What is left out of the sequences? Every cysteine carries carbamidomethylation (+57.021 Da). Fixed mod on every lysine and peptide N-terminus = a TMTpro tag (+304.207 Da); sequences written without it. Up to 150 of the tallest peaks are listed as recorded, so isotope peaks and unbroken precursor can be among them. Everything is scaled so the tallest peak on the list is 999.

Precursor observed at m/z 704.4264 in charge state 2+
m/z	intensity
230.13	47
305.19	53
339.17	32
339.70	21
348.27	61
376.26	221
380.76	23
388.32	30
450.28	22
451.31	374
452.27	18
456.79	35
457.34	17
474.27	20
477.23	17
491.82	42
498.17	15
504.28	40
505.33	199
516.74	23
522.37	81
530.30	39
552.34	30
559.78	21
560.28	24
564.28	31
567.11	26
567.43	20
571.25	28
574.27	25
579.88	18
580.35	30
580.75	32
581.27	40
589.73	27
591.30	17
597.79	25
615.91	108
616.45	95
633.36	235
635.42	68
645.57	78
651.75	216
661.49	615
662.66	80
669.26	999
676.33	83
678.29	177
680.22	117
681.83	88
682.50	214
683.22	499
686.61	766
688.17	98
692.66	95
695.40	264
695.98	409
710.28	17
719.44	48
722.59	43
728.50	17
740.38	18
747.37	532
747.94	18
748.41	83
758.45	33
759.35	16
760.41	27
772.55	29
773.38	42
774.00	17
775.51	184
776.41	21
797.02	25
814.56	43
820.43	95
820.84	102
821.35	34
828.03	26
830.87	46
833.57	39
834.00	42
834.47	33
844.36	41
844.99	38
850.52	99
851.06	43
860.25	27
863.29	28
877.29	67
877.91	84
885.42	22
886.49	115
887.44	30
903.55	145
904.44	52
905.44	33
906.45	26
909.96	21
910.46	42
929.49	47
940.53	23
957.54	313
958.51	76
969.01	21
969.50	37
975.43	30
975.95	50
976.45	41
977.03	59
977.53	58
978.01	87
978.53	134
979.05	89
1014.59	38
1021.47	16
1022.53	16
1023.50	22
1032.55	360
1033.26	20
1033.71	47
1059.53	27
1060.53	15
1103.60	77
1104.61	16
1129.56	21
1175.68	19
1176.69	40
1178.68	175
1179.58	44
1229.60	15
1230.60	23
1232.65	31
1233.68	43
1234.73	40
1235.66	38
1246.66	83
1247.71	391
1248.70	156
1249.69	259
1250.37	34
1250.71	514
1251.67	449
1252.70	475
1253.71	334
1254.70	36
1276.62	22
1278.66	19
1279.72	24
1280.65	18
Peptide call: AEQNPLK
Probability correct: 0.99
Other contenders: none
Monoisotopic mass: 1406.8379 Da
Precursor error: +0.3 ppm
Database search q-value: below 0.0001
Residues the ladder does not order: none
Fragment matches: {"348.27": "a1", "376.26": "b1", "451.31": "y1", "452.27": "y1 M+1", "505.33": "b2", "616.45": "b3-NH3", "633.36": "b3", "661.49": "y3", "662.66": "y3 M+1", "695.40": "prec-H2O 2+", "719.44": "a4", "747.37": "b4", "758.45": "y4-NH3", "759.35": "y4-NH3 M+1", "775.51": "y4", "776.41": "y4 M+1", "844.36": "b5", "886.49": "y5-NH3", "887.44": "y5-NH3 M+1", "903.55": "y5", "904.44": "y5 M+1", "940.53": "b6-NH3", "957.54": "b6", "958.51": "b6 M+1", "1014.59": "y6-H2O", "1032.55": "y6"}

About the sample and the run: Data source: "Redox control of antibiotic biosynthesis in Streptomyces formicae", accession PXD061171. The biological source of the sample is Streptomyces formicae. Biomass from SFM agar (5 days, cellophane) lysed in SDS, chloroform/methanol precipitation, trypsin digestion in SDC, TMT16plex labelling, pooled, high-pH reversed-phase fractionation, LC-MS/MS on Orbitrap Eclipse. Sample conditions: material: whole-cell biomass; medium: SFM agar; time: 5 days growth. Proteolytic enzyme: trypsin. MS instrument: Orbitrap Eclipse | fragmentation: CID. Low-resolution MS/MS; allow 0.5 m/z on fragment masses.